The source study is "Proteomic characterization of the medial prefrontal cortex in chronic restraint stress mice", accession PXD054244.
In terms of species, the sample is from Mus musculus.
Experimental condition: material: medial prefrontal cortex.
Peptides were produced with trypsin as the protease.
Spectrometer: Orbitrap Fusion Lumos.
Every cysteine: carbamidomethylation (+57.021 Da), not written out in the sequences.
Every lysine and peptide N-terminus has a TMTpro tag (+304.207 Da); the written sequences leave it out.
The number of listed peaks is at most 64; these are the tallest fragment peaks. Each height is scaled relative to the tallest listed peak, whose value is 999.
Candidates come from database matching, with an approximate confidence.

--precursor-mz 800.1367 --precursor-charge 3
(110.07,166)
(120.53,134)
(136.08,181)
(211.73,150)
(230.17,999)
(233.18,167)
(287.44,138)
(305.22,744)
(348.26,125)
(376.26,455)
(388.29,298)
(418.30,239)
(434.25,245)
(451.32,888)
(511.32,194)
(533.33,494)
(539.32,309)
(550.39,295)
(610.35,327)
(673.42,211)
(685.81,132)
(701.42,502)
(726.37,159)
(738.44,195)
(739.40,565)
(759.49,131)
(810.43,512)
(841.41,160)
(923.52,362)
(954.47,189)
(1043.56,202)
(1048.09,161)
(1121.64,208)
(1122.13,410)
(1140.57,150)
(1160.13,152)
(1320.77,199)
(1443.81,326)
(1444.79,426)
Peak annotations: 451.32: y(1), 305.22: intact tag, 739.40: b(4), 810.43: b(5), 376.26: b(1), 923.52: b(6), 610.35: b(3), 539.32: b(2), 550.39: y(2), 1043.56: y(6), 738.44: y(7)^2, 511.32: a(2), 136.08: imm(Y), 348.26: a(1)
Proposed peptide: AYAEALKENSYVK
P(correct): 99%
Also possible: none found
Formula: C91[13C]21H179N19[15N]6O31
Mass error: +6.6 ppm
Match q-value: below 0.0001
Protein: Tropomodulin-1 (Tmod1, P49813)
Location: 215-227
Observed mass: 2397.388 Da